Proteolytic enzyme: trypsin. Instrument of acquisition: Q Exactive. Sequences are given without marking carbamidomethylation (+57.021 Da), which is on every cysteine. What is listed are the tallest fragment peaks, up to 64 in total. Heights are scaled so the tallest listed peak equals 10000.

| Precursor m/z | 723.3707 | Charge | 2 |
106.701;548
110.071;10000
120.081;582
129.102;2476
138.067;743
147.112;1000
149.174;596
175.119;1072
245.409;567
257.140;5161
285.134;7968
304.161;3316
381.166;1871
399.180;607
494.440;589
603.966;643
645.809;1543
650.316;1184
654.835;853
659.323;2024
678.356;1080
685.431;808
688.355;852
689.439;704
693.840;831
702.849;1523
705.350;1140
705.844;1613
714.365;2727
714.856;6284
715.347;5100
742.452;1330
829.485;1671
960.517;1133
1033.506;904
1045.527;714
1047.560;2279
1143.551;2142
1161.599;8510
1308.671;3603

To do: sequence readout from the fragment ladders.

At charge 2+, a precursor m/z of 723.3707 gives a neutral mass of 1444.727 Da.

The y series is read from the C-terminus and starts from water plus a proton (19.018):
y1 147.112: +128.094 = K
y? 685.431: +538.319 = residues not identified by this step
y? 742.452: +57.021 = G
y? 829.485: +87.033 = S
y? 960.517: +131.032 = M
y? 1047.560: +87.043 = S
y? 1161.599: +114.039 = N
y? 1308.671: +147.072 = F
Mass difference, last y ion to MH+: 137.06 = H

b ladder as read from the N-terminus, with a proton (1.007) as the base:
b2 285.134: +284.127 = a gap consistent with F + H
b3 399.180: +114.046 = N

Combined: HFNSMSG(538.319 Da)K. These steps give only the mass of each gap.

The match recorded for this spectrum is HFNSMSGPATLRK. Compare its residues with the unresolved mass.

- PATLR: calculated 538.323, observed 538.319
Peptide mass: 1444.725 Da (calculated).

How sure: 99%
Fragment matches: 110.07 -> Imm-H | 1161.60 -> y11 | 285.13 -> b2 | 714.86 -> precursor-NH3(2+) | 257.14 -> a2 | 1308.67 -> y12 | 714.37 -> precursor-H2O(2+) | 129.10 -> y1-H2O | 1047.56 -> y10 | 381.17 -> b3-H2O | 829.49 -> y8 | 742.45 -> y7 | 650.32 -> b12(2+) | 960.52 -> y9 | 147.11 -> y1 | 654.84 -> y12(2+) | 685.43 -> y6 | 399.18 -> b3 | 120.08 -> Imm-F